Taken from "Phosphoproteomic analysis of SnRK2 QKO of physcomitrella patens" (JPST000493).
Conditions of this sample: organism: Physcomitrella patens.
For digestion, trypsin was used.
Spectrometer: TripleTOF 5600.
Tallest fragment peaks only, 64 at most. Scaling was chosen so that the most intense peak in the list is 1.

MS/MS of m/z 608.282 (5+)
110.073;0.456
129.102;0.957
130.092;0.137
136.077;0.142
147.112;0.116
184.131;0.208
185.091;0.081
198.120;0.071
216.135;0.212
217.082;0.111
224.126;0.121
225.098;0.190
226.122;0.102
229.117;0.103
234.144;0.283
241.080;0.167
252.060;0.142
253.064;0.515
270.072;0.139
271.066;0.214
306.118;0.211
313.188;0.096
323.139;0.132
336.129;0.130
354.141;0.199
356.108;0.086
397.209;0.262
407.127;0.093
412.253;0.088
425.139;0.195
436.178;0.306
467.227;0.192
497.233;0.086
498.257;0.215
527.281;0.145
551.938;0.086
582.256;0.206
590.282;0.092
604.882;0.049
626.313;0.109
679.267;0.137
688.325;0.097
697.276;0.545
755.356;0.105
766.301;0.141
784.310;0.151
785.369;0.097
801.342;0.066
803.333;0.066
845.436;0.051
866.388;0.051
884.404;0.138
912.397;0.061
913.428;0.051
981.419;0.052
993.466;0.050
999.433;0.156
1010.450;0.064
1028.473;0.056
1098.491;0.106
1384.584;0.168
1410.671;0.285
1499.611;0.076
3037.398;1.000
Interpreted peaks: 147.11 y1 +K; 234.14 y2 +S; 397.21 y3 +Y; 498.26 y4 +T; 626.31 y5 +Q; 755.36 y6 +E; 884.40 y7 +E; 999.43 y8 +D; 1098.49 y9 +V; 1410.67 y12 +PSK; 551.94 y14+++ +DK; 590.28 y15+++ +D; 225.10 b2 +HS; 354.14 b3 +E; 467.23 b4 +I; 582.26 b5 +D; 697.28 b6 +D; 784.31 b7 +S; 912.40 b8 +K; 1384.58 b12; 1499.61 b13 +D; 129.10 y1-H2O; 216.14 y2-H2O; 866.39 y7-H2O; 981.42 y8-H2O; 336.13 b3-H2O; 679.27 b6-H2O; 766.30 b7-H2O; 993.47 b9-H2O; 497.23 b9-H2O++; 604.88 parent-NH3^5; 185.09 int. PS; 217.08 int. SE; 229.12 int. ID; 313.19 int. KPS; 412.25 int. PSKV; 527.28 int. PSKVD; 110.07 H immonium; 136.08 Y immonium
First choice: HSEIDDSKVEEDDKPSKVDEEQTYSK
Chance of being right: 99%
Mods: none
Chemical formula: C126H197N33O54
Bond coverage: 20 of 25
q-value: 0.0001
Stretches of unproven order: H1-S2, V9-E11, P15-K17